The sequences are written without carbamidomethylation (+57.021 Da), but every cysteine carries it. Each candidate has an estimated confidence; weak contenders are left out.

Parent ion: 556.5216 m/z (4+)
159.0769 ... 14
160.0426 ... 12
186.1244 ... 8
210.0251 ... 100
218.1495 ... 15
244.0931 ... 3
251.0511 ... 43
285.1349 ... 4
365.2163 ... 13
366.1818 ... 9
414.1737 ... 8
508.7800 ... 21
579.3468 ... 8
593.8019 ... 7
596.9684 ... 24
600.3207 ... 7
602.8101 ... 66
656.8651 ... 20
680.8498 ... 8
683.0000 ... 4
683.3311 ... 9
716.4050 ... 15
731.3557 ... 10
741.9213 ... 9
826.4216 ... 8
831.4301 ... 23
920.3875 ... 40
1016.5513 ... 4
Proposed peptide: GTEFHAGYGVGMGKDHTLFAK
Reliability: confident, 99%
Chemical formula: C100H147N27O29S
Calculated mass: 2222.0579 Da
Precursor mass error: -0.3 ppm
Explained intensity: 56%
Bonds covered: 12 of 20
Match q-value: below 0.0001
Measured neutral mass: 2222.057 Da
Interpreted peaks: 218.1495 -> y2; 365.2163 -> y3; 579.3468 -> y5; 716.4050 -> y6; 831.4301 -> y7; 1016.5513 -> y9; 508.7800 -> y9++; 602.8101 -> y11++; 680.8498 -> y13++; 826.4216 -> y16++; 596.9684 -> y17+++; 159.0769 -> b2; 920.3875 -> b9; 593.8019 -> y11-H2O++; 186.1244 -> internal GK; 285.1349 -> internal FH; 414.1737 -> internal EFH

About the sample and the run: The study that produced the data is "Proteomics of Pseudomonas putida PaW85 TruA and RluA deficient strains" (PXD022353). The origin of the sample is Pseudomonas putida KT2440. Sample details: strain: PaW85 (KT2440 isogenic); material: whole cells; genotype: rluA deletion; medium: M9 glucose + casamino acids; time: mid-log phase. Proteolysis: trypsin. The data come from LTQ Orbitrap XL.